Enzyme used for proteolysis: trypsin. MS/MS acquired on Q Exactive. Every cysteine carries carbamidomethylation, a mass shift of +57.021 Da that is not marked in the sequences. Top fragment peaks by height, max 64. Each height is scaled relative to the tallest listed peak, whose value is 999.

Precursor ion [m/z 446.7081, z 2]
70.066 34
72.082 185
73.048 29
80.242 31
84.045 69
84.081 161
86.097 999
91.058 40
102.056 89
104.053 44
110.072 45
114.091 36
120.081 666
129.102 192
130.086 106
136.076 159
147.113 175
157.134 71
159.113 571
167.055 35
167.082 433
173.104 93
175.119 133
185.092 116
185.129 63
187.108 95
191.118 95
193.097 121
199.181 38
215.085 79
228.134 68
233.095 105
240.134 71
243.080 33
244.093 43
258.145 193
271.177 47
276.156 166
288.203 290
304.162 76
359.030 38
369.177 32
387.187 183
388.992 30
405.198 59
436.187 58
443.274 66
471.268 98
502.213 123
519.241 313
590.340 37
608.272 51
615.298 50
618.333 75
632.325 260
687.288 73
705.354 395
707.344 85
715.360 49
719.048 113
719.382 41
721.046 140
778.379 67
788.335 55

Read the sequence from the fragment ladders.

Precursor: m/z 446.7081; charge: 2+; neutral mass: 891.402 Da.

y-ion ladder, read starting at the C-terminus, from H2O plus a proton (19.018):
y1 147.113: +128.095 = K
y2 276.156: +129.043 = E
y3 405.198: +129.042 = E
y4 519.241: +114.043 = N
y5 632.325: +113.084 = L/I
Subtract the last y ion from the whole peptide (MH+): 260.08 = a gap that may be E + M (this step gives no order)

Reading, N- to C-terminus: [260.08 Da]LNEEK (unresolved stretches are given as masses). Leu and Ile weigh the same, so both are written L.

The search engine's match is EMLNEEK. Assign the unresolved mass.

260.08 Da is EM, whose residues add up to 260.083.
The whole peptide comes to 891.401 Da, against 891.402 measured.

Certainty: 99%
Assignments:
* 147.113 = y(1) +K
* 276.156 = y(2) +E
* 405.198 = y(3) +E
* 519.241 = y(4) +N
* 632.325 = y(5) +L
* 129.102 = y(1)-H2O
* 130.086 = y(1)-NH3
* 258.145 = y(2)-H2O
* 387.187 = y(3)-H2O
* 502.213 = y(4)-NH3
* 615.298 = y(5)-NH3
* 243.080 = b(2)-H2O
* 102.056 = a(1)
* 233.095 = a(2)
* 84.045 = imm. E-H2O
* 84.081 = imm. K-NH3
* 86.097 = imm. L/I
* 104.053 = imm. M